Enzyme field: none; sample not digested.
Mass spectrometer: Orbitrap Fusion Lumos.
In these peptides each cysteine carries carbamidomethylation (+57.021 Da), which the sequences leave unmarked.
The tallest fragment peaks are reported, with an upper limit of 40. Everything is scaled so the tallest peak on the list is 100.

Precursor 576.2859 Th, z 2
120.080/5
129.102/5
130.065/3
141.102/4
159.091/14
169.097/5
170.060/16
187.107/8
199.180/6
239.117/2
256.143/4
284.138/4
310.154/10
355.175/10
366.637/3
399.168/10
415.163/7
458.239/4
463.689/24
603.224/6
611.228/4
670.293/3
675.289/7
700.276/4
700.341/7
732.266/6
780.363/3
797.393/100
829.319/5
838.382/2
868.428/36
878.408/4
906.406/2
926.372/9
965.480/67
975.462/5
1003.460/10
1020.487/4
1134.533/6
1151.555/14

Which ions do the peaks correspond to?
  700.34 y_5
  797.39 y_6
  868.43 y_7
  965.48 y_8
  284.14 b_2
  355.18 b_3
  780.36 y_6-NH3
  256.14 a_2
  1151.56 prec
  141.10 int. PA-CO
  169.10 int. PA
  120.08 imm. F
  159.09 imm. W

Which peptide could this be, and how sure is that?
WPAPSFQRY (almost certain)

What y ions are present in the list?
y5, y6, y7 and y8.

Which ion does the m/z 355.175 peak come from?
Assignment for m/z 355.175: b_3, i.e. the first 3 residues (WPA), charge 1+.